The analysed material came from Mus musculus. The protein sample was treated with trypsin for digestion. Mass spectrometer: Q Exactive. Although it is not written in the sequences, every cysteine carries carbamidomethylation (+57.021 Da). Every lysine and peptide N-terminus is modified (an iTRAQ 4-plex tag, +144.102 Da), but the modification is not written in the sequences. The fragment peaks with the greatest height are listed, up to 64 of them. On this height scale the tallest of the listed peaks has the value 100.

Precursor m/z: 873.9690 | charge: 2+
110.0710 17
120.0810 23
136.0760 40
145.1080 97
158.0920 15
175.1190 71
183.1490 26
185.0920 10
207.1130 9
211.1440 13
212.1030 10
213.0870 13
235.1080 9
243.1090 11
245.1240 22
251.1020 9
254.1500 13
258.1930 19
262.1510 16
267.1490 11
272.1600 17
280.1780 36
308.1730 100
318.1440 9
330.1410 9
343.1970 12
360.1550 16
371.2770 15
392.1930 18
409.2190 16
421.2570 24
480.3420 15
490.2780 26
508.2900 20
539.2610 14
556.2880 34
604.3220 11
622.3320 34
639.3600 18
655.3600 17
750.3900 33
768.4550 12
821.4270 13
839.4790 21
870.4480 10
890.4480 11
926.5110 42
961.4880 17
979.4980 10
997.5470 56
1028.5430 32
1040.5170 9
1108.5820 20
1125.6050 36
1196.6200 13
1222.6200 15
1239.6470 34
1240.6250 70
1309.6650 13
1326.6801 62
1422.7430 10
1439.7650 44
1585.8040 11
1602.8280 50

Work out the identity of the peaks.
175.1190 y1; 262.1510 y2; 409.2190 y3; 556.2880 y4; 655.3600 y5; 839.4790 y7; 926.5110 y8; 997.5470 y9; 1125.6050 y10; 1239.6470 y11; 1326.6801 y12; 1439.7650 y13; 308.1730 b1; 421.2570 b2; 508.2900 b3; 622.3320 b4; 750.3900 b5; 821.4270 b6; 979.4980 b8; 158.0920 y1-17; 245.1240 y2-17; 392.1930 y3-17; 539.2610 y4-17; 1108.5820 y10-17; 1222.6200 y11-17; 1309.6650 y12-17; 1422.7430 y13-17; 490.2780 b3-18; 604.3220 b4-18; 890.4480 b7-18; 961.4880 b8-18; 280.1780 a1; 207.1130 FS-28 internal; 235.1080 FS internal; 243.1090 NQ internal; 254.1500 SAL-18 internal; 272.1600 SAL internal; 330.1410 SNQ internal; 343.1970 ASAL internal; 120.0810 imm F; 136.0760 imm Y; 145.1080 cleaved tag

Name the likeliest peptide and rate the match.
YLSNQASALVFFSR
How sure: 99%
Lower-ranked matches: n/a

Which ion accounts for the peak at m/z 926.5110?
m/z 926.5110 is y8: the last 8 residues (SALVFFSR), charge 1+.